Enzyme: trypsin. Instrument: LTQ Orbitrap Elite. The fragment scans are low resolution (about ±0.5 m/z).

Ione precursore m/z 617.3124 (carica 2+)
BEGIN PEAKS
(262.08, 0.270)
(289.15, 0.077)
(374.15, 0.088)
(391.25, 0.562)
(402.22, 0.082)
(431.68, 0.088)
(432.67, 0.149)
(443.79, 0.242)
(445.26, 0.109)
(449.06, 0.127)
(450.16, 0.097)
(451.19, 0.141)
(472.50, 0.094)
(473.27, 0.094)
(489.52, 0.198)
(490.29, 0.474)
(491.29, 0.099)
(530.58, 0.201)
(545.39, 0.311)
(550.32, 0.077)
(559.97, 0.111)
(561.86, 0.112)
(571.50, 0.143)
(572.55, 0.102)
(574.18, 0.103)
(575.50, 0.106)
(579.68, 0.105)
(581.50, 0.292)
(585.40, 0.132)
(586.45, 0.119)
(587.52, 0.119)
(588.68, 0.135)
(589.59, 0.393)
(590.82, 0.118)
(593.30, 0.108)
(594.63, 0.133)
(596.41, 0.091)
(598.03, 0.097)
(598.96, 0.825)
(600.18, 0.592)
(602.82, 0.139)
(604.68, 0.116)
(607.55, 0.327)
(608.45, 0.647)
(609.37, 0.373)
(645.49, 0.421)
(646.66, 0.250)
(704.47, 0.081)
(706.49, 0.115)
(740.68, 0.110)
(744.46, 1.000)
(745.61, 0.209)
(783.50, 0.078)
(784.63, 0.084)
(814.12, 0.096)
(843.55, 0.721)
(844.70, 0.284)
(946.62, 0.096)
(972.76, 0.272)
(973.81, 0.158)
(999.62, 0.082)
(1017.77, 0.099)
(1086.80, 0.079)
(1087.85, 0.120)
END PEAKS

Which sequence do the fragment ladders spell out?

The precursor appears at m/z 617.3124 with charge 2+; its neutral mass is 1232.610 Da.

y series, read from the C-terminus, beginning at water plus a proton (19.018):
y ion 289.15: +270.13 = a gap that could be N + R
y ion 402.22: +113.07 = L/I
y ion 530.58: +128.36 = K/Q
y ion 645.49: +114.91 = D
y ion 744.46: +98.97 = V
y ion 843.55: +99.09 = V
y ion 972.76: +129.21 = E
y ion 1086.80: +114.04 = N
Step from the last y ion to MH+: 146.82 = possibly F, or M(+15.99)

b ladder (N-terminus first), start = proton (1.007):
b2 262.08: +261.07 = a gap that could be C(+57.02) + T, or F + N, or M(+15.99) + N
b3 391.25: +129.17 = E
b4 490.29: +99.04 = V
b5 589.59: +99.30 = V
b6 704.47: +114.88 = D

Reading, N- to C-terminus: <gap 146.82>NEVVD(K/Q)L<gap 270.13> (unresolved stretches are given as masses). L = Leu or Ile.

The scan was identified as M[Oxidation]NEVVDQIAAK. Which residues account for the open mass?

Gap 146.82 -> M[Oxidation] (147.035)
Gap 270.13 -> AAK (270.169)
Peptide mass: 1232.607 Da (calculated).

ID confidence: 0.99
Labelled peaks:
289.15  y3
402.22  y4
530.58  y5
645.49  y6
744.46  y7
843.55  y8
972.76  y9
1086.80  y10
262.08  b2
391.25  b3
490.29  b4
589.59  b5
704.47  b6
374.15  b3-17
473.27  b4-17
999.62  b9-17
608.45  parent-18^2
491.29  b4 iso1
745.61  y7 iso1
844.70  y8 iso1
973.81  y9 iso1